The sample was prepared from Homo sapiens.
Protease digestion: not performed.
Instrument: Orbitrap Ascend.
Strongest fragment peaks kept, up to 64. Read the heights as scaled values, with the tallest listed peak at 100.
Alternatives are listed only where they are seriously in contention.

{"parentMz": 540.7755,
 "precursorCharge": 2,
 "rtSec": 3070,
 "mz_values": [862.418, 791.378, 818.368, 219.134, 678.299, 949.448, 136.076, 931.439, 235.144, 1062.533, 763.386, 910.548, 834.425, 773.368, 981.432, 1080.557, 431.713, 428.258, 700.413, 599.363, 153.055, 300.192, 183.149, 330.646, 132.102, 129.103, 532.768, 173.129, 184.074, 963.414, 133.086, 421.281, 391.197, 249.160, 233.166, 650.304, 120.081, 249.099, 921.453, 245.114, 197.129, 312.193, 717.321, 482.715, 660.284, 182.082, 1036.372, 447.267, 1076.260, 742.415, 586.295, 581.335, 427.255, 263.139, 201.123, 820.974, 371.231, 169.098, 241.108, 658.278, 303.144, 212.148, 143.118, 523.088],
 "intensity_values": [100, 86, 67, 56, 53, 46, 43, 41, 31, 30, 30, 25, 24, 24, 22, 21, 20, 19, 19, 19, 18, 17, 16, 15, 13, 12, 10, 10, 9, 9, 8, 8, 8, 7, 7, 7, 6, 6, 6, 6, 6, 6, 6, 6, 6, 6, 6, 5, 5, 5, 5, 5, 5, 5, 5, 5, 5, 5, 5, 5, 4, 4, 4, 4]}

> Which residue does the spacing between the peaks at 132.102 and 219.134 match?
Spacing 87.032 -> serine (S), residue mass 87.032.

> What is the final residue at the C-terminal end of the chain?
It is leucine or isoleucine (L/I).

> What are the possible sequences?
  (pyro)-QHERGSLASL [high, 95%]

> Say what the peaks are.
132.10 -> y1; 219.13 -> y2; 249.10 -> b2; 678.30 -> b6; 791.38 -> b7; 862.42 -> b8; 431.71 -> b8++; 949.45 -> b9; 201.12 -> y2-H2O; 660.28 -> b6-H2O; 330.65 -> b6-H2O++; 773.37 -> b7-H2O; 931.44 -> b9-H2O; 650.30 -> a6; 763.39 -> a7; 834.43 -> a8; 921.45 -> a9